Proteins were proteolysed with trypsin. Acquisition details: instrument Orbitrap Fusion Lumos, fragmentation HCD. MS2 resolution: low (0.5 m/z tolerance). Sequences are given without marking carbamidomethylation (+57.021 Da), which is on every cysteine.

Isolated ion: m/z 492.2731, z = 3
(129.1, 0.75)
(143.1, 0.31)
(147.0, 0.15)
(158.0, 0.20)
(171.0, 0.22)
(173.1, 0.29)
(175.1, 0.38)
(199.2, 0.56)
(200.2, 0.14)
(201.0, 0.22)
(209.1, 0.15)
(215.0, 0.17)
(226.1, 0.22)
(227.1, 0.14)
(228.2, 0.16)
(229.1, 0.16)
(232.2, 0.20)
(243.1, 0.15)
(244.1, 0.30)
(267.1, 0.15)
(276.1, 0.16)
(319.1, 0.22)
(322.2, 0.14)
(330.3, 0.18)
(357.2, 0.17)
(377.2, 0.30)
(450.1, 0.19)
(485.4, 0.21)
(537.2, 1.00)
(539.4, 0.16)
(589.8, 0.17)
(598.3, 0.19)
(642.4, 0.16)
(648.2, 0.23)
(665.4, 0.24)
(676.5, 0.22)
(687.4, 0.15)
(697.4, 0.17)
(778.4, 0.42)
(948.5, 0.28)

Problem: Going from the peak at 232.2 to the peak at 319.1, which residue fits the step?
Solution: Observed difference: 86.9. Matching residue: serine (S). Residue mass: 87.0.

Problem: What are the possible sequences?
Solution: LGLDKAVLQSMSGR
Confidence: 0.99
Other possibilities: nothing close

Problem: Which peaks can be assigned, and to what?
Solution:
537.2 → y5
778.4 → y7
175.1 → y1
143.1 → a2
948.5 → y9
665.4 → y6
648.2 → y6-NH3
171.0 → b2
319.1 → y3
232.2 → y2
450.1 → y4
598.3 → b6
697.4 → b7

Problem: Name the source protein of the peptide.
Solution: Chromodomain-helicase-DNA-binding protein 7 (CHD7, Q9P2D1), residues 1432 to 1445 (shared; other genes: 2).

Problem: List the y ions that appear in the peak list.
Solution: y1, y2, y3, y4, y5, y6, y7 and y9.

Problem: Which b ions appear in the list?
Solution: b2, b6 and b7.

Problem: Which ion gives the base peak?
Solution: The ion y5 accounts for m/z 537.2: the last 5 residues (SMSGR), charge 1+.